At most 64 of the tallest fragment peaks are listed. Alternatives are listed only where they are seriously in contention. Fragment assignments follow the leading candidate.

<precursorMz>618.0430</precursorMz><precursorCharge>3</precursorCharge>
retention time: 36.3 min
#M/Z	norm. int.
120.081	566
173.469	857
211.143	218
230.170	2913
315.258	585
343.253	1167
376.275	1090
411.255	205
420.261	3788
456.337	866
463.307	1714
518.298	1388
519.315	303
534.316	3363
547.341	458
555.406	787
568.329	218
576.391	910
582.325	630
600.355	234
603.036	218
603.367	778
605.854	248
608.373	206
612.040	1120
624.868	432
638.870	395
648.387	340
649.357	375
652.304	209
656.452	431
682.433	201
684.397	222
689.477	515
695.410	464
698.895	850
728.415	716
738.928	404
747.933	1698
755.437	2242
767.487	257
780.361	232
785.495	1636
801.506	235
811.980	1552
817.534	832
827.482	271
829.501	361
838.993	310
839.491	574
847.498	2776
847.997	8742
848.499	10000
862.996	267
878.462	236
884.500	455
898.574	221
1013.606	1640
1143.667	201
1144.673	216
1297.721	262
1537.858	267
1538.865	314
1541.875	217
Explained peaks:
y1 +K(tmt): 376.275
y2 +S: 463.307
y3 +I: 576.391
y4 +L: 689.477
y5 +Q: 817.534
y7++ +LD(na): 534.316
y9 +TE: 1297.721
y9++: 649.357
y10++ +V: 698.895
y11++ +L: 755.437
b1 +(tmt)-L: 343.253
b2 +L: 456.337
b3 +V: 555.406
b4 +T: 656.452
b5 +E: 785.495
b6 +L: 898.574
b5-H2O: 767.487
a1: 315.258
p-H2O+++: 612.040
intact tag: 230.170
Peptide matches:
- (tmt)-LLVTELDQLISK(tmt) + a sodium ion in place of a proton (+21.982 Da) (site open)	90%
Taxon: Chaetomium thermophilum; Observed mass: 1851.107 Da

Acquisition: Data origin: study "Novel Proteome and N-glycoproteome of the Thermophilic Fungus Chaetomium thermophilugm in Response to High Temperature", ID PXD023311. The sample was sourced from Thermochaetoides thermophila. Mycelium ground in liquid nitrogen, phenol extraction, trypsin digestion, TMT-10plex labelling, high-pH reversed-phase fractionation; HILIC glycopeptide enrichment with PNGase F deglycosylation; nanoLC-MS/MS data-dependent acquisition on Orbitrap. Conditions of this sample: strain: CGMCC 3.17990; material: mycelium; medium: CCM medium; time: 3 days growth; temperature: 30, 50 and 55 °C mixed in one TMT set; fraction: 14. Protein digestion was performed with trypsin. Peptides were fragmented with HCD and the spectra were recorded on Q Exactive Plus.